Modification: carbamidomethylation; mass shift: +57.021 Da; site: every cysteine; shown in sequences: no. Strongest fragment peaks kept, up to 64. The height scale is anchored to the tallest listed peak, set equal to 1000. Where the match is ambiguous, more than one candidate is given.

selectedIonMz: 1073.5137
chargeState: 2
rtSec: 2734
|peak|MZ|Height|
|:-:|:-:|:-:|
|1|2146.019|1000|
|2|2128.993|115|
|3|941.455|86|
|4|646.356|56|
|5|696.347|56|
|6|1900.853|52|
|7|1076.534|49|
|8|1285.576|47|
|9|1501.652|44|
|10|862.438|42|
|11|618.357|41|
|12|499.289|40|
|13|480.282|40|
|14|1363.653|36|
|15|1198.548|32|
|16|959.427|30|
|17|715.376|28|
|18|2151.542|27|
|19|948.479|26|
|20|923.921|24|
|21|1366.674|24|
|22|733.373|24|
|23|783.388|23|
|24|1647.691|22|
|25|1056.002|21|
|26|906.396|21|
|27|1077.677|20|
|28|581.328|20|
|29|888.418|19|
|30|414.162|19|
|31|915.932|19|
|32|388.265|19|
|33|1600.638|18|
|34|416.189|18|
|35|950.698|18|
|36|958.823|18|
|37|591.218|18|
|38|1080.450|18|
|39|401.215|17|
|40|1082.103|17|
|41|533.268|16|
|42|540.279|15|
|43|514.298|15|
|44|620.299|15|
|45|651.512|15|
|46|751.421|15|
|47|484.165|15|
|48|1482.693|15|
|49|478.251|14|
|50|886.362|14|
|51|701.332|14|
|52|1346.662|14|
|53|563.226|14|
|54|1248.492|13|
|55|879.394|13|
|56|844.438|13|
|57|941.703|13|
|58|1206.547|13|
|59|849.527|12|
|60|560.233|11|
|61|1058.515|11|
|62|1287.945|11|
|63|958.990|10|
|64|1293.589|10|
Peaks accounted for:
m/z 480.282: y(4)
m/z 499.289: b(5)
m/z 581.328: y(5)
m/z 618.357: a(6)
m/z 646.356: b(6)
m/z 696.347: y(6)
m/z 715.376: b(7)-H2O
m/z 783.388: y(7)
m/z 879.394: y(16)-H2O^2+
m/z 888.418: y(16)^2+
m/z 923.921: y(17)^2+
m/z 941.455: y(9)
m/z 948.479: b(9)
m/z 1058.515: b(10)-H2O
m/z 1076.534: b(10)
m/z 1198.548: y(11)
m/z 1285.576: y(12)
m/z 1363.653: b(13)
m/z 1900.853: b(18)
m/z 2146.019: parent
Match: LVSAQFSQSQESASDTYAVK
Estimated confidence: 99%
Other possibilities: -
Modifications: none
Chemical formula: C92H144N24O35
Error: -4.5 ppm
Intensity explained: 66%
Bonds covered: 13 of 19
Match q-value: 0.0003
Neutral mass: 2145.013 Da

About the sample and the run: The digesting enzyme was trypsin. Tandem mass spectra were obtained on timsTOF Pro.